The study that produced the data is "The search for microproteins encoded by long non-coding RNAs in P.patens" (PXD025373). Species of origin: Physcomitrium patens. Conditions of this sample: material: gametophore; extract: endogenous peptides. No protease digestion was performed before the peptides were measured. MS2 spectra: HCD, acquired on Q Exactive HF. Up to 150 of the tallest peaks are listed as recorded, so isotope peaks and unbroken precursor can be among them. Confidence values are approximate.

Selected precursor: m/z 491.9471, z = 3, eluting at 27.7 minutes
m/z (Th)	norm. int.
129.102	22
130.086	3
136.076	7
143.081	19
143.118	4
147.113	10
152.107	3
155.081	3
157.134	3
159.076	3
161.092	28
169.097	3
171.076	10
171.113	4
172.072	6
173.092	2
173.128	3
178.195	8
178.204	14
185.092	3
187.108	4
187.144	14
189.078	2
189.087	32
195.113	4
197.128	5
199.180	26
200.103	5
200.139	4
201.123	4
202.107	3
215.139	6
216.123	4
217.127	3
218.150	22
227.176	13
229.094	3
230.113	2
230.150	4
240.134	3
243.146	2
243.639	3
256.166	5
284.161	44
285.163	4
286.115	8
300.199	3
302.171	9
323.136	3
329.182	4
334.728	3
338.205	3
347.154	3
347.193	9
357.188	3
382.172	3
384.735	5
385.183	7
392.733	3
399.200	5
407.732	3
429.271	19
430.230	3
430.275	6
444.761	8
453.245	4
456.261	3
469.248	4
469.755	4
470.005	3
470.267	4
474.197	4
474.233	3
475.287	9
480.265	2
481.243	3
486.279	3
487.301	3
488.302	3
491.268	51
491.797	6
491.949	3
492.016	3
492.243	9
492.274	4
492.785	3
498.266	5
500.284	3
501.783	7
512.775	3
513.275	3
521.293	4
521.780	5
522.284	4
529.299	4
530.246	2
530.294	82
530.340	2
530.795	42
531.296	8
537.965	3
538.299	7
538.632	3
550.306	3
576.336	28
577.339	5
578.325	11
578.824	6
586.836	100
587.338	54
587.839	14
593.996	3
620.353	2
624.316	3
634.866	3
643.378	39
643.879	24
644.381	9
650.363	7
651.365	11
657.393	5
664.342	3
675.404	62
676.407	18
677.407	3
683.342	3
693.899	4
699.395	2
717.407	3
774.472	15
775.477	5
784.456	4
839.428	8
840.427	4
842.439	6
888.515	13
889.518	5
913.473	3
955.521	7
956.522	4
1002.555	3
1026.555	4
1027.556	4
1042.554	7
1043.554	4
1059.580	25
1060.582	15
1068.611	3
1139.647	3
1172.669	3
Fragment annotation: 147.11: y(1), 218.15: y(2), 347.19: y(3), 475.29: y(4), 576.34: y(5), 675.40: y(6), 338.21: y(6)++, 774.47: y(7), 888.52: y(8), 444.76: y(8)++, 1002.56: y(9), 501.78: y(9)++, 1059.58: y(10), 530.29: y(10)++, 1172.67: y(11), 586.84: y(11)++, 643.38: y(12)++, 693.90: y(13)++, 189.09: b(2), 302.17: b(3), 129.10: y(1)-H2O, 130.09: y(1)-NH3, 200.14: y(2)-H2O, 201.12: y(2)-NH3, 329.18: y(3)-H2O, 657.39: y(6)-H2O, 1042.55: y(10)-NH3, 521.29: y(10)-H2O++, 521.78: y(10)-NH3++, 578.33: y(11)-NH3++, 634.87: y(12)-NH3++, 171.08: b(2)-H2O, 284.16: b(3)-H2O, 683.34: b(7)-NH3, 161.09: a(2), 491.95: prec+++, 143.12: int. LG-CO, 171.11: int. LG, 172.07: int. GN, 187.14: int. TI-CO, 197.13: int. TI-H2O, 199.18: int. IL-CO, 215.14: int. TI, 227.18: int. IL, 229.09: int. NN, 230.15: int. TK, 286.12: int. GNN, 385.18: int. GNNV, 399.20: int. LGNN, 430.23: int. TKEA, 285.16: b(3)-H2O isotope, 522.28: y(10)-NH3++ isotope, 530.80: y(10)++ isotope, 531.30: y(10)++ 2nd isotope, 577.34: y(5) isotope, 578.82: y(11)-NH3++ isotope, 587.34: y(11)++ isotope, 587.84: y(11)++ 2nd isotope, 643.88: y(12)++ isotope, 644.38: y(12)++ 2nd isotope, 676.41: y(6) isotope, 677.41: y(6) 2nd isotope, 775.48: y(7) isotope, 889.52: y(8) isotope, 1043.55: y(10)-NH3 isotope, 1060.58: y(10) isotope
Matches:
1) STILGNNVVTKEAK | 99%
Modifications: none
Elemental formula: C63H112N18O22
Share of listed intensity explained: 70%
Bonds covered: 13 of 13
Measured neutral mass: 1472.819 Da